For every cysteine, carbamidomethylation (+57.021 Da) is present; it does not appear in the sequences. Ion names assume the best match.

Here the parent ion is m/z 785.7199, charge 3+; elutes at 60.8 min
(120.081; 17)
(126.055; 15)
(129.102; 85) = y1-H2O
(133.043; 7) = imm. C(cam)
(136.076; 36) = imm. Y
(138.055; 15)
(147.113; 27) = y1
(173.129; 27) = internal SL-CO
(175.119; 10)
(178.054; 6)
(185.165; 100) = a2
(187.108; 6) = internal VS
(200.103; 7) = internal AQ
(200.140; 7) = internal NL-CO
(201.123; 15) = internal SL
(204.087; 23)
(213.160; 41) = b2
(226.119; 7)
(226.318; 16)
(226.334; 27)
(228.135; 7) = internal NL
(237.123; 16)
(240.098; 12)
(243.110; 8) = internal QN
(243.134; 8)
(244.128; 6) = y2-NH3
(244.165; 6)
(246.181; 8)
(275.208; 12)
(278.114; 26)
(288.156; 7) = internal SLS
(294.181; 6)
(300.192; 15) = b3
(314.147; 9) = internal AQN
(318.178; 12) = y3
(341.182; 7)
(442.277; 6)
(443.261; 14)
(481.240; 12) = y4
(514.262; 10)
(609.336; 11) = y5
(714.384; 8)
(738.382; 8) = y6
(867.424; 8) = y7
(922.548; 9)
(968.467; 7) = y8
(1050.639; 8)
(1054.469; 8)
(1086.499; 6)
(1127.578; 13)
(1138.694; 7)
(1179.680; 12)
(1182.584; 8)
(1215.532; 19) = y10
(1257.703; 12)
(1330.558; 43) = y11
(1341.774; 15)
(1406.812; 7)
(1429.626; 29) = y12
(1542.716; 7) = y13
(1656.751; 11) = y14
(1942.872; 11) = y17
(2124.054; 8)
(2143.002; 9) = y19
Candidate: LVSLSAQNLVDCSTEEKYGNK
Conf.: 0.99
Next best: none close
Monoisotopic mass: 2354.1424 Da
Precursor error: -1.9 ppm
Protein match: Cathepsin S (Ctss, Q02765)
Neutral mass: 2354.138 Da
Stretches of unproven order: L1-V2, S5-Q7, C12-S13, G19-N20

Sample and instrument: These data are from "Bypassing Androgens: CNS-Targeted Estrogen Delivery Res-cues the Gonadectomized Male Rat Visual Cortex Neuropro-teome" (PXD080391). The sample under study is from Rattus norvegicus. Sample details: strain: Brown Norway; material: visual cortex; treatment: orchiectomy. The digestion used trypsin. For these measurements the instrument was Orbitrap Exploris 480.